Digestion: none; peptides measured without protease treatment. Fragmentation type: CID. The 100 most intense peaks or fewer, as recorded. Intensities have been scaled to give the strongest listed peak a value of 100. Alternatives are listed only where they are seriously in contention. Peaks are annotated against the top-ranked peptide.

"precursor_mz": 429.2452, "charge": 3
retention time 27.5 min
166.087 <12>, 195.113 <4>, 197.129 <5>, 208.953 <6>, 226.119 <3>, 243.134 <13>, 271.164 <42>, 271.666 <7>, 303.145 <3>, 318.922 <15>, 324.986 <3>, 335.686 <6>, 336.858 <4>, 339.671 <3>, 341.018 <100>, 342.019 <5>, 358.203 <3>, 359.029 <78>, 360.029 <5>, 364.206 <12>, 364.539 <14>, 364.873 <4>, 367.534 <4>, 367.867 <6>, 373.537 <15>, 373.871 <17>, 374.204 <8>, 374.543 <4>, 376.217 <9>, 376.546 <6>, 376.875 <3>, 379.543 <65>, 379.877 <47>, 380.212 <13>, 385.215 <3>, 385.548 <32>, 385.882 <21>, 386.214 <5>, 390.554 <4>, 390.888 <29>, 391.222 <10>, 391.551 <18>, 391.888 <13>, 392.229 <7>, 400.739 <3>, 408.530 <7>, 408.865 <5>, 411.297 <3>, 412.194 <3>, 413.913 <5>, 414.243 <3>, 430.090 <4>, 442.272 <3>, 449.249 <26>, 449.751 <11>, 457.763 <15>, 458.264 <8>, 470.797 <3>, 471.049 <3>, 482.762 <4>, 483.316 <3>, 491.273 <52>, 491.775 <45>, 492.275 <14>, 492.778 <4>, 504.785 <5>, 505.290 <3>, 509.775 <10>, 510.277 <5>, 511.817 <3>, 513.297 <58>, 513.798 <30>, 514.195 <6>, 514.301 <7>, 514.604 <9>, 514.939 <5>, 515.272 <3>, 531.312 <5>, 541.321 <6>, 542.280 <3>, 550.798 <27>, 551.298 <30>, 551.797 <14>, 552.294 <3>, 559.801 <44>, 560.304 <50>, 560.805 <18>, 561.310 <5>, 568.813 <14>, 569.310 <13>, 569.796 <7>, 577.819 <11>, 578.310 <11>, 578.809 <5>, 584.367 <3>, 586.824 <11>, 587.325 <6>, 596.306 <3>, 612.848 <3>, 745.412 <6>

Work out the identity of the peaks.
y6+ 745.412 | b4+ 541.321 | b4++ 271.164 | b5++ 335.686 | b7++ 449.249 | b8++ 513.297 | b9++ 577.819 | y2-H2O+ 243.134 | y6-H2O++ 364.206 | b8-NH3++ 504.785 | b9-H2O++ 568.813 | b4++ 13C 271.666 | b7++ 13C 449.751 | b8-NH3++ 13C 505.290 | b8++ 13C 513.798 | b8++ 13C2 514.301 | b9-H2O++ 13C 569.310

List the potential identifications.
{"RRIDEINKEL": 0.99}

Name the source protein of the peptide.
Structural maintenance of chromosomes protein 1A (SMC1A, Q14683), residues 468 to 477.

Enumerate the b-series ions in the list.
b4, b5, b7, b8 and b9.

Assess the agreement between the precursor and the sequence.
m/z (calc) = 429.2456; error = -1.0 ppm.

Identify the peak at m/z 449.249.
m/z 449.249 is identified as b7++, representing the first 7 residues (RRIDEIN), charge 2+.